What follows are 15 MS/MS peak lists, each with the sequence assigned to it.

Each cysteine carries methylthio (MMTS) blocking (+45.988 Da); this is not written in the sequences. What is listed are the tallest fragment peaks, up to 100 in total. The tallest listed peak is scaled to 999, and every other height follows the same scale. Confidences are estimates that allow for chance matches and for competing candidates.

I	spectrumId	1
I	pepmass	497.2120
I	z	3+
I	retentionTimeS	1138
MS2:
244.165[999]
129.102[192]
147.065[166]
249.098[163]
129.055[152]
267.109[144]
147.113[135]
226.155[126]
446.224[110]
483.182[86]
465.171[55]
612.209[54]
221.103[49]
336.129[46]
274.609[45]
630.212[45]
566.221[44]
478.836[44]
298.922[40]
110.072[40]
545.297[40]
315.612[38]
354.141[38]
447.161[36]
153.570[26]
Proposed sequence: EHSEM[Oxidation]SNNVSDPK
Assignment confidence: 99%
Backbone bonds with an ion: 9 of 12 | Taxon: Homo sapiens | Measured neutral mass: 1488.614 Da
Assigned peaks: 147.113 y1 | 244.165 y2 | 446.224 y4 | 545.297 y5 | 267.109 b2 | 354.141 b3 | 483.182 b4 | 630.212 b5 | 315.612 b5 2+ | 566.221 b10 2+ | 129.102 y1-H2O | 226.155 y2-H2O | 249.098 b2-H2O | 336.129 b3-H2O | 465.171 b4-H2O | 612.209 b5-H2O | 110.072 immonium H

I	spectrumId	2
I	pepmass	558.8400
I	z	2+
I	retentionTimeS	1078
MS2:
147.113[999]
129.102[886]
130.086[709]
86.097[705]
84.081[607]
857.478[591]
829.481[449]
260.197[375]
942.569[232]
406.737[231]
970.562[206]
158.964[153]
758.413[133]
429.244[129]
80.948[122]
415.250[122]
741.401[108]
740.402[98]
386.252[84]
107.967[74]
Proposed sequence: KTRPSSTVIK
Assignment confidence: 90%
Backbone bonds with an ion: 4 of 9 | Taxon: Homo sapiens | Measured neutral mass: 1115.665 Da
Assigned peaks: 147.113 y1 | 260.197 y2 | 386.252 b3 | 758.413 b7 | 857.478 b8 | 429.244 b8 2+ | 970.562 b9 | 129.102 y1-H2O | 130.086 y1-NH3 | 740.402 b7-H2O | 829.481 a8 | 942.569 a9 | 84.081 immonium K-NH3 | 86.097 immonium L/I

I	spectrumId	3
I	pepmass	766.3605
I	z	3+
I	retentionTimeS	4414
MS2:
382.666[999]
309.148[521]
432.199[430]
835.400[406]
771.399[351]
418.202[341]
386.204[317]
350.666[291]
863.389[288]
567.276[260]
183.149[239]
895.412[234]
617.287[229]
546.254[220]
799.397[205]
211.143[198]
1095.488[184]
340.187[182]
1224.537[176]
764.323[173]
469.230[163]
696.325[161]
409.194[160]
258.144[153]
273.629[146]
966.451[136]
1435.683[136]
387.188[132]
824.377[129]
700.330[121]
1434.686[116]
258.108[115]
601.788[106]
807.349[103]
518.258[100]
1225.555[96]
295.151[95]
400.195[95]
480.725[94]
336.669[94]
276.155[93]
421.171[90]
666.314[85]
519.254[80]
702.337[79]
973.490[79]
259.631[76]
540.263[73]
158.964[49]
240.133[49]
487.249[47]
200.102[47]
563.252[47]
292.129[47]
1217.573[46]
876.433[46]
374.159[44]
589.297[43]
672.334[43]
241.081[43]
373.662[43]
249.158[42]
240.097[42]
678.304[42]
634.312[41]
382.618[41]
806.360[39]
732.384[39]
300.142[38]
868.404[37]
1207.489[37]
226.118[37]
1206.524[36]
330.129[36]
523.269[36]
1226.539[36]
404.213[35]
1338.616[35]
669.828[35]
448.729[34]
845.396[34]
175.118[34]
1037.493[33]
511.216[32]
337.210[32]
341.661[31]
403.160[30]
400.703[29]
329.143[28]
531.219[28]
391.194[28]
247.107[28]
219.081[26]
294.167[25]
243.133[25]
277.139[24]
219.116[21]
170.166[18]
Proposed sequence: HRDHAM[Oxidation]VPLEEAAQEYQEK
Assignment confidence: 99%
Backbone bonds with an ion: 16 of 18 | Taxon: Homo sapiens | Measured neutral mass: 2296.060 Da
Assigned peaks: 276.155 y2 | 404.213 y3 | 567.276 y4 | 696.325 y5 | 824.377 y6 | 895.412 y7 | 966.451 y8 | 1095.488 y9 | 1224.537 y10 | 294.167 b2 | 409.194 b3 | 546.254 b4 | 273.629 b4 2+ | 617.287 b5 | 309.148 b5 2+ | 764.323 b6 | 382.666 b6 2+ | 863.389 b7 | 432.199 b7 2+ | 480.725 b8 2+ | 601.788 b10 2+ | 666.314 b11 2+ | 258.144 y2-H2O | 386.204 y3-H2O | 387.188 y3-NH3 | 678.304 y5-H2O | 806.360 y6-H2O | 807.349 y6-NH3 | 1206.524 y10-H2O | 277.139 b2-NH3 | 300.142 b5-H2O 2+ | 700.330 b6-CH4SO | 373.662 b6-H2O 2+ | 799.397 b7-CH4SO | 518.258 a4 | 589.297 a5 | 835.400 a7 | 183.149 internal PL-CO | 200.102 internal AQ | 211.143 internal PL | 219.081 internal AM[Oxidation] | 240.097 internal QE-H2O | 243.133 internal LE | 258.108 internal QE | 292.129 internal YQ | 329.143 internal AQE | 330.129 internal EEA | 340.187 internal PLE | 403.160 internal QEY-H2O | 421.171 internal QEY | 469.230 internal PLEE | 540.263 internal PLEEA

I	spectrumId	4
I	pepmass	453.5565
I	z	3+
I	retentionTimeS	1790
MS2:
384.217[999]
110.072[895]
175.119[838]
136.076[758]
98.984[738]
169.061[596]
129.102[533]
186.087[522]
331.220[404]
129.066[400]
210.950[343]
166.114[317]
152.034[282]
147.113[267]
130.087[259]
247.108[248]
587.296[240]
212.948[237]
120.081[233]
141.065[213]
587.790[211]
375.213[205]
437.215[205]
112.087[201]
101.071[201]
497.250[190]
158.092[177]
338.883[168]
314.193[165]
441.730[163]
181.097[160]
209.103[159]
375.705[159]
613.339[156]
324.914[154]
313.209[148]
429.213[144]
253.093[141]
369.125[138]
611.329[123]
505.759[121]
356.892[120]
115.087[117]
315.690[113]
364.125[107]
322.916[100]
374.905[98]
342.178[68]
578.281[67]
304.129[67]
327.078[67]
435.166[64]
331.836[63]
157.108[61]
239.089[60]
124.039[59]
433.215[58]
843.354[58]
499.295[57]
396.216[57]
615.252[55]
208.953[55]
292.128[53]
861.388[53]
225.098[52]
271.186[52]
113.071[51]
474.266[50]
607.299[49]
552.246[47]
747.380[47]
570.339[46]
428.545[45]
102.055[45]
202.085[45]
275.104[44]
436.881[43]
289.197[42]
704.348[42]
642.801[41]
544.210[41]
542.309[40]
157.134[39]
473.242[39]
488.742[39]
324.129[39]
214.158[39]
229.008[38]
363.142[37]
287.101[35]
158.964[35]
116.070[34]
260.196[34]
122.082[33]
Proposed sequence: GQYQDHAIDRR
Assignment confidence: 99%
Backbone bonds with an ion: 7 of 10 | Taxon: Homo sapiens | Measured neutral mass: 1357.648 Da
Assigned peaks: 175.119 y1 | 331.220 y2 | 166.114 y2 2+ | 315.690 y5 2+ | 384.217 y6 2+ | 441.730 y7 2+ | 505.759 y8 2+ | 587.296 y9 2+ | 186.087 b2 | 157.108 y1-H2O | 313.209 y2-H2O | 314.193 y2-NH3 | 542.309 y4-NH3 | 613.339 y5-NH3 | 375.213 y6-H2O 2+ | 375.705 y6-NH3 2+ | 433.215 y7-NH3 2+ | 497.250 y8-NH3 2+ | 578.281 y9-H2O 2+ | 169.061 b2-NH3 | 158.092 a2 | 209.103 internal HA | 225.098 internal DH-CO | 253.093 internal DH | 292.128 internal QY | 324.129 internal DHA | 437.215 internal DHAI | 101.071 immonium Q | 110.072 immonium H | 112.087 immonium R-NH3 | 136.076 immonium Y

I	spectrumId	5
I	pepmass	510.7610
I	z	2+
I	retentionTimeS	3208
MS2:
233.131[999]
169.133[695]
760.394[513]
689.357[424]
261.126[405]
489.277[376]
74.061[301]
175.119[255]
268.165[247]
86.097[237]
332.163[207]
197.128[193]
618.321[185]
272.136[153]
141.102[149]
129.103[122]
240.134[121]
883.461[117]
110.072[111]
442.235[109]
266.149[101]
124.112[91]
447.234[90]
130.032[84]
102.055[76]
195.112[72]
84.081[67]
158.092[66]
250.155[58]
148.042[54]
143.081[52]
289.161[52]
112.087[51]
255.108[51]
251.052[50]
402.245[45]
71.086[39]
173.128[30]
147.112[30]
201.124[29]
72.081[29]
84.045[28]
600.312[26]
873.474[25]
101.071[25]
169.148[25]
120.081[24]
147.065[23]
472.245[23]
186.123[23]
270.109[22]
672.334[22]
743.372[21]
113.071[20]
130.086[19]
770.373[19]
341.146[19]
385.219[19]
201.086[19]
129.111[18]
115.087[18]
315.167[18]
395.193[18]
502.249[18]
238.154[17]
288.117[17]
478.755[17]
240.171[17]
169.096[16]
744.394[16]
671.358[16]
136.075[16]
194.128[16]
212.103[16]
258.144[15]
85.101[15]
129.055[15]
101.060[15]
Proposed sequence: M[Oxidation]LAAESINR
Assignment confidence: 99%
Backbone bonds with an ion: 8 of 8 | Taxon: Homo sapiens | Measured neutral mass: 1019.507 Da
Assigned peaks: 175.119 y1 | 289.161 y2 | 402.245 y3 | 489.277 y4 | 618.321 y5 | 689.357 y6 | 760.394 y7 | 873.474 y8 | 261.126 b2 | 332.163 b3 | 158.092 y1-NH3 | 272.136 y2-NH3 | 385.219 y3-NH3 | 600.312 y5-H2O | 672.334 y6-NH3 | 743.372 y7-NH3 | 197.128 b2-CH4SO | 268.165 b3-CH4SO | 233.131 a2 | 502.249 prec-NH3 2+ | 115.087 internal AA-CO | 143.081 internal AA | 173.128 internal SI-CO | 201.086 internal AE | 201.124 internal SI | 270.109 internal AES-H2O | 288.117 internal AES | 315.167 internal SIN | 84.045 immonium E-H2O | 86.097 immonium L/I | 102.055 immonium E | 112.087 immonium R-NH3

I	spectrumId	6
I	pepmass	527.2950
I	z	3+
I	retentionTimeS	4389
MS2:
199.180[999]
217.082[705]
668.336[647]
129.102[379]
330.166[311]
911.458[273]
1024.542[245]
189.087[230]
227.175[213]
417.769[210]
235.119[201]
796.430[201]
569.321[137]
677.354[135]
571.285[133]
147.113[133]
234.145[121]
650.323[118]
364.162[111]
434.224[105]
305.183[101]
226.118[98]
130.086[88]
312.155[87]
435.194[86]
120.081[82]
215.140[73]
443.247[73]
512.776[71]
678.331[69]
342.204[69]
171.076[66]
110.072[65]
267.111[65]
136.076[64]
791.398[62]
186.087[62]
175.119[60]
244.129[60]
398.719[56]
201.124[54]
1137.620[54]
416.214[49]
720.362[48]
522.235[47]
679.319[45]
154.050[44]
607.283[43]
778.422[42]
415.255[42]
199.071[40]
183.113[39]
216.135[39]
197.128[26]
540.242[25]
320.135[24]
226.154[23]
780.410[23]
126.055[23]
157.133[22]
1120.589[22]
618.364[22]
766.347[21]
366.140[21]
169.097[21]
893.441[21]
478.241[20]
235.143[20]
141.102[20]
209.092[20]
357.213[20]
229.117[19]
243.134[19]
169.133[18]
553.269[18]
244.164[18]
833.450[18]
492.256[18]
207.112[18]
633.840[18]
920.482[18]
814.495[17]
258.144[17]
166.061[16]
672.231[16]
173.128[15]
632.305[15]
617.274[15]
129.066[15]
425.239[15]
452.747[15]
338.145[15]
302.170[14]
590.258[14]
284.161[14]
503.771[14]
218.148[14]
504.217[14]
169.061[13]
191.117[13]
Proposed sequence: LISEILDKPHEASK
Assignment confidence: 99%
Backbone bonds with an ion: 12 of 13 | Taxon: Homo sapiens | Measured neutral mass: 1578.863 Da
Assigned peaks: 147.113 y1 | 234.145 y2 | 305.183 y3 | 434.224 y4 | 571.285 y5 | 668.336 y6 | 796.430 y7 | 398.719 y7 2+ | 911.458 y8 | 1024.542 y9 | 512.776 y9 2+ | 1137.620 y10 | 569.321 y10 2+ | 633.840 y11 2+ | 677.354 y12 2+ | 227.175 b2 | 443.247 b4 | 129.102 y1-H2O | 130.086 y1-NH3 | 216.135 y2-H2O | 416.214 y4-H2O | 553.269 y5-H2O | 650.323 y6-H2O | 778.422 y7-H2O | 893.441 y8-H2O | 503.771 y9-H2O 2+ | 1120.589 y10-NH3 | 425.239 b4-H2O | 199.180 a2 | 415.255 a4 | 173.128 internal IS-CO | 183.113 internal IS-H2O | 189.087 internal SE-CO | 199.071 internal SE-H2O | 201.124 internal IS | 215.140 internal EI-CO | 217.082 internal SE | 226.154 internal KP | 229.117 internal LD | 235.119 internal PH | 243.134 internal EI | 244.129 internal DK | 267.111 internal HE | 312.155 internal ISE-H2O | 320.135 internal HEA-H2O | 330.166 internal ISE | 338.145 internal HEA | 342.204 internal ILD | 357.213 internal LDK | 364.162 internal PHE | 478.241 internal DKPH | 492.256 internal KPHE | 110.072 immonium H

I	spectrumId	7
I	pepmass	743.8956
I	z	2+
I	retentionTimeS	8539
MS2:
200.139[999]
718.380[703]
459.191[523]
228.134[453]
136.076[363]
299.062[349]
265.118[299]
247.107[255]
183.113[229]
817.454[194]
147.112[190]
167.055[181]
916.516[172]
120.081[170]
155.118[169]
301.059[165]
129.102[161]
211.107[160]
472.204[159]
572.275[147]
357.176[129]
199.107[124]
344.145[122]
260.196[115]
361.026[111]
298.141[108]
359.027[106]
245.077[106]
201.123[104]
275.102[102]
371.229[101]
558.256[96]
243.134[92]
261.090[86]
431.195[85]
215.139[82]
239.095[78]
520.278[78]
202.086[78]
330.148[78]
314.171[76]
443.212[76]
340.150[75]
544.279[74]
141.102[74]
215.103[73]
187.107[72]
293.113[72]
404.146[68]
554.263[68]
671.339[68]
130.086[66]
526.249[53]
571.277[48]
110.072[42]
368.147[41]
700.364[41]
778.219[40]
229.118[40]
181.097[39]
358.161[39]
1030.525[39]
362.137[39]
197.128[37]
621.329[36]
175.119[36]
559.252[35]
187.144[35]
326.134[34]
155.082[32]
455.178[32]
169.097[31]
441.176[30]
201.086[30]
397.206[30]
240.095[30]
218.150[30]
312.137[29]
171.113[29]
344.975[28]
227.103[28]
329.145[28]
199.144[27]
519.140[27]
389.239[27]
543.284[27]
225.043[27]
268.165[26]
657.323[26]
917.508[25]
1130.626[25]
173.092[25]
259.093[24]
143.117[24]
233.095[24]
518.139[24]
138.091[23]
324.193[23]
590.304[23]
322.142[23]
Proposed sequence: NLEDVVVPTMEIK
Assignment confidence: 99%
Backbone bonds with an ion: 11 of 12 | Taxon: Homo sapiens | Measured neutral mass: 1485.777 Da
Assigned peaks: 147.112 y1 | 260.196 y2 | 389.239 y3 | 520.278 y4 | 621.329 y5 | 718.380 y6 | 817.454 y7 | 916.516 y8 | 228.134 b2 | 357.176 b3 | 472.204 b4 | 571.277 b5 | 129.102 y1-H2O | 130.086 y1-NH3 | 371.229 y3-H2O | 700.364 y6-H2O | 211.107 b2-NH3 | 340.150 b3-NH3 | 455.178 b4-NH3 | 200.139 a2 | 312.137 internal PTM-H2O | 314.171 internal DVV | 326.134 internal EDV-H2O | 330.148 internal PTM | 344.145 internal EDV | 358.161 internal LED | 362.137 internal TME | 443.212 internal EDVV | 459.191 internal PTME | 572.275 internal PTMEI

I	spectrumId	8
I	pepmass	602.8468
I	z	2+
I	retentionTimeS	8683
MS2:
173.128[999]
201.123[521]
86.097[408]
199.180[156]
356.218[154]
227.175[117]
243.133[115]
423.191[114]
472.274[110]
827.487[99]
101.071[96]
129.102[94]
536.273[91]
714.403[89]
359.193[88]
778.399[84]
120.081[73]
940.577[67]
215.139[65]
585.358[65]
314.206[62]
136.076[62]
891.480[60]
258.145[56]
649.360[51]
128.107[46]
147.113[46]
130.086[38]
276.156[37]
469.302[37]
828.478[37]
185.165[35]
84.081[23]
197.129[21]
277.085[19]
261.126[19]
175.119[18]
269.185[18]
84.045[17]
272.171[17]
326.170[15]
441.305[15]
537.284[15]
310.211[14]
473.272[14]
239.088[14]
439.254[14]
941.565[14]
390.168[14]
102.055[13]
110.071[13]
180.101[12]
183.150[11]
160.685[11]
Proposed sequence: TVILEILM[Oxidation]EK
Assignment confidence: 99%
Backbone bonds with an ion: 8 of 9 | Taxon: Homo sapiens | Measured neutral mass: 1203.679 Da
Assigned peaks: 147.113 y1 | 276.156 y2 | 423.191 y3 | 536.273 y4 | 649.360 y5 | 778.399 y6 | 891.480 y7 | 201.123 b2 | 314.206 b3 | 129.102 y1-H2O | 130.086 y1-NH3 | 258.145 y2-H2O | 359.193 y3-CH4SO | 472.274 y4-CH4SO | 585.358 y5-CH4SO | 714.403 y6-CH4SO | 827.487 y7-CH4SO | 173.128 a2 | 199.180 internal IL-CO | 215.139 internal LE-CO | 227.175 internal IL | 243.133 internal LE | 261.126 internal LM[Oxidation] | 277.085 internal M[Oxidation]E | 356.218 internal ILE | 390.168 internal LM[Oxidation]E | 469.302 internal ILEI | 84.045 immonium E-H2O | 84.081 immonium K-NH3 | 86.097 immonium L/I | 102.055 immonium E

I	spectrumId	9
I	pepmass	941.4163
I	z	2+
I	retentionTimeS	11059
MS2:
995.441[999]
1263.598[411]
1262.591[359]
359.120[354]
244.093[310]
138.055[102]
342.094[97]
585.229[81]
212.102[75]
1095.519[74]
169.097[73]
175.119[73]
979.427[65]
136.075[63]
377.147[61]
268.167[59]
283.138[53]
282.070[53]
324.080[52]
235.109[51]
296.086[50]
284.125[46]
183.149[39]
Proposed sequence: DQDFNPAVPLAENFCR
Assignment confidence: 90%
Backbone bonds with an ion: 5 of 15 | Taxon: Bos taurus | Measured neutral mass: 1880.818 Da
Assigned peaks: 175.119 y1 | 585.229 y4 | 995.441 y8 | 244.093 b2 | 359.120 b3 | 342.094 b3-NH3 | 169.097 internal PA | 212.102 internal NP | 268.167 internal PAV | 377.147 internal DFN

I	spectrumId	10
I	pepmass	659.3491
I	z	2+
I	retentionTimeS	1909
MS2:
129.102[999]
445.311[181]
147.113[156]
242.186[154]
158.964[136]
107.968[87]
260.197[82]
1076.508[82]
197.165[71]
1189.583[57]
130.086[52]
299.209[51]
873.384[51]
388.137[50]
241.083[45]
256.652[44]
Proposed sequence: KLEEEEDGKLK
Assignment confidence: 99%
Backbone bonds with an ion: 5 of 10 | Taxon: Homo sapiens | Measured neutral mass: 1316.684 Da
Assigned peaks: 147.113 y1 | 260.197 y2 | 445.311 y4 | 1076.508 y9 | 1189.583 y10 | 242.186 b2 | 873.384 b7 | 129.102 y1-H2O | 130.086 y1-NH3 | 299.209 internal GKL | 388.137 internal EEE

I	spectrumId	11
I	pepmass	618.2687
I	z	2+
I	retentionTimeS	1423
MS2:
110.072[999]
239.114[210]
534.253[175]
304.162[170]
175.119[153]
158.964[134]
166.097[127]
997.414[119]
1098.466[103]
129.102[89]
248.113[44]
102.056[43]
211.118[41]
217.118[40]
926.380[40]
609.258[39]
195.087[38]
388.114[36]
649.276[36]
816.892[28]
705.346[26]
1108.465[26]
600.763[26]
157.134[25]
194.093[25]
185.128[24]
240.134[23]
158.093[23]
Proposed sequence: HTANYDTEER
Assignment confidence: 99%
Backbone bonds with an ion: 7 of 9 | Taxon: Homo sapiens | Measured neutral mass: 1234.523 Da
Assigned peaks: 175.119 y1 | 304.162 y2 | 534.253 y4 | 649.276 y5 | 926.380 y7 | 997.414 y8 | 1098.466 y9 | 239.114 b2 | 158.093 y1-NH3 | 211.118 a2 | 609.258 prec-H2O 2+ | 102.056 immonium E | 110.072 immonium H

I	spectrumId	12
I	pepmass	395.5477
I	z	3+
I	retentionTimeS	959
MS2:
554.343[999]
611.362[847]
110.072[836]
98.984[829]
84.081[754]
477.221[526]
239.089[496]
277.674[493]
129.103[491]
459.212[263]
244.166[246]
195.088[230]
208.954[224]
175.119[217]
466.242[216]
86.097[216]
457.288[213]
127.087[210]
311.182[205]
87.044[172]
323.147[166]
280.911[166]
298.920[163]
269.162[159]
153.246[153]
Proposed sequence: AGHGPGPGPGRPK
Assignment confidence: 99%
Backbone bonds with an ion: 6 of 12 | Taxon: Homo sapiens | Measured neutral mass: 1183.621 Da
Assigned peaks: 244.166 y2 | 457.288 y4 | 554.343 y5 | 277.674 y5 2+ | 611.362 y6 | 323.147 b4 | 477.221 b6 | 129.103 y1-H2O | 269.162 y5-NH3 2+ | 459.212 b6-H2O | 195.088 internal GH | 311.182 internal PGR | 84.081 immonium K-NH3 | 110.072 immonium H

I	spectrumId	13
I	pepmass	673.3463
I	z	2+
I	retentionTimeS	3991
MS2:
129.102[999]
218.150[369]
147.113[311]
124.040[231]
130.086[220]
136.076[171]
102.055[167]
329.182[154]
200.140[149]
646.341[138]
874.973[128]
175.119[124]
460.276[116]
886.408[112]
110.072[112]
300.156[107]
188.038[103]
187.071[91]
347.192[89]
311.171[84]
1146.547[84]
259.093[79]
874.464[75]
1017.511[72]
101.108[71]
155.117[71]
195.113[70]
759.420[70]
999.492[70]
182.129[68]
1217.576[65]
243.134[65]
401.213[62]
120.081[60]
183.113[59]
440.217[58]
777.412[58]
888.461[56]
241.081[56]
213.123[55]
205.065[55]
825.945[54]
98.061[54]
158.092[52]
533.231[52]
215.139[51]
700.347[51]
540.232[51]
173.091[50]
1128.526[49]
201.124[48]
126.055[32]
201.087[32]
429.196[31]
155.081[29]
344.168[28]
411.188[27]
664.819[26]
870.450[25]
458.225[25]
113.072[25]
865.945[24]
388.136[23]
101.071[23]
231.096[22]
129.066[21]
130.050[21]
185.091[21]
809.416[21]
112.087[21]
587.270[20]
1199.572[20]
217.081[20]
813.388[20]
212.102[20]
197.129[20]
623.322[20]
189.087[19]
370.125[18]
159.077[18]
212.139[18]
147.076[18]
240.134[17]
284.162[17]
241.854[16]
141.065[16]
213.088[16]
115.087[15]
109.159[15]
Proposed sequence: KAEEELGELEAK
Assignment confidence: 99%
Backbone bonds with an ion: 10 of 11 | Taxon: Homo sapiens | Measured neutral mass: 1344.678 Da
Assigned peaks: 147.113 y1 | 218.150 y2 | 347.192 y3 | 460.276 y4 | 646.341 y6 | 759.420 y7 | 888.461 y8 | 1017.511 y9 | 1146.547 y10 | 1217.576 y11 | 200.140 b2 | 329.182 b3 | 458.225 b4 | 587.270 b5 | 700.347 b6 | 886.408 b8 | 999.492 b9 | 1128.526 b10 | 1199.572 b11 | 129.102 y1-H2O | 130.086 y1-NH3 | 201.124 y2-NH3 | 870.450 y8-H2O | 182.129 b2-H2O | 183.113 b2-NH3 | 311.171 b3-H2O | 440.217 b4-H2O | 101.108 a1 | 300.156 internal ELG | 370.125 internal EEE-H2O | 388.136 internal EEE | 429.196 internal EELG | 102.055 immonium E

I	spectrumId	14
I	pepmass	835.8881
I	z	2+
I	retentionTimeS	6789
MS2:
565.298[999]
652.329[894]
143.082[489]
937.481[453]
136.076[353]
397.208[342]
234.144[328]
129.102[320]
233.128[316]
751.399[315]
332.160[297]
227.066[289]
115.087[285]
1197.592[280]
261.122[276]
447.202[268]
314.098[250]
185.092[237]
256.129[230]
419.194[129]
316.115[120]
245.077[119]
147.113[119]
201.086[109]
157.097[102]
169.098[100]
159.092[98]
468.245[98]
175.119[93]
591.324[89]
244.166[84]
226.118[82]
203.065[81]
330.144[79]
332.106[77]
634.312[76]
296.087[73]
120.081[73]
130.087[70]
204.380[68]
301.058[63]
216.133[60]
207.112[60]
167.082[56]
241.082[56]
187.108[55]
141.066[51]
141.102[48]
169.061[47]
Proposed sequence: AAEDSPYWVSPAYSK
Assignment confidence: 99%
Backbone bonds with an ion: 10 of 14 | Taxon: Homo sapiens | Measured neutral mass: 1669.762 Da
Assigned peaks: 147.113 y1 | 234.144 y2 | 397.208 y3 | 468.245 y4 | 565.298 y5 | 652.329 y6 | 751.399 y7 | 937.481 y8 | 1197.592 y10 | 143.082 b2 | 129.102 y1-H2O | 130.087 y1-NH3 | 216.133 y2-H2O | 115.087 a2 | 141.102 internal PA-CO | 157.097 internal SP-CO | 167.082 internal SP-H2O | 169.098 internal PA | 185.092 internal SP | 187.108 internal VS | 201.086 internal AE | 203.065 internal DS | 227.066 internal ED-H2O | 233.128 internal PY-CO | 245.077 internal ED | 256.129 internal SPA | 261.122 internal PY | 314.098 internal EDS-H2O | 316.115 internal AED | 332.106 internal EDS | 332.160 internal PAY | 419.194 internal SPAY | 447.202 internal PYW | 136.076 immonium Y | 159.092 immonium W

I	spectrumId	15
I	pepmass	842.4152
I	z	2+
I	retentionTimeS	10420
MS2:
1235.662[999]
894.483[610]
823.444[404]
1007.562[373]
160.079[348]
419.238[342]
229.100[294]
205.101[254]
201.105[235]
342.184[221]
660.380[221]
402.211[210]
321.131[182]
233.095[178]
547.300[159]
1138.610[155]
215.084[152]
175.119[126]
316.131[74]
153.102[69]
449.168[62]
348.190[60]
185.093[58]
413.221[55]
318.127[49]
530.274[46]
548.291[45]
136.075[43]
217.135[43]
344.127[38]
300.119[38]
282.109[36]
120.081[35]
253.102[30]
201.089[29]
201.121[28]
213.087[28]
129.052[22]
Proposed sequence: MTTDPMLAYLQPFR
Assignment confidence: 99%
Backbone bonds with an ion: 10 of 13 | Taxon: Homo sapiens | Measured neutral mass: 1682.816 Da
Assigned peaks: 175.119 y1 | 419.238 y3 | 547.300 y4 | 660.380 y5 | 823.444 y6 | 894.483 y7 | 1007.562 y8 | 1138.610 y9 | 1235.662 y10 | 233.095 b2 | 449.168 b4 | 402.211 y3-NH3 | 530.274 y4-NH3 | 215.084 b2-H2O | 316.131 b3-H2O | 205.101 a2 | 185.093 internal DP-CO | 201.105 internal PM-CO | 213.087 internal DP | 229.100 internal PM | 300.119 internal TTD-H2O | 318.127 internal TTD | 342.184 internal PML | 344.127 internal DPM | 348.190 internal LAY | 413.221 internal PMLA | 120.081 immonium F | 136.075 immonium Y

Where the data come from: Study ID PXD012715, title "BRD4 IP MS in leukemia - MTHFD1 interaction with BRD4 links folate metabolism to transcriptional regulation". The sample is from Homo sapiens. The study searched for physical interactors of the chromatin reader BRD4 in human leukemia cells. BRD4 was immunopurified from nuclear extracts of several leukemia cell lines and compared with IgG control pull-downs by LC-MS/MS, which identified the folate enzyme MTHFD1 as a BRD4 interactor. The sample: strain: MV4-11; material: nuclear extract of leukemia cells; treatment: anti-BRD4 pull-down; extract: BRD4 immunopurification, on-bead digest. Protease for the digest: trypsin. Run on Q Exactive, fragmented with HCD.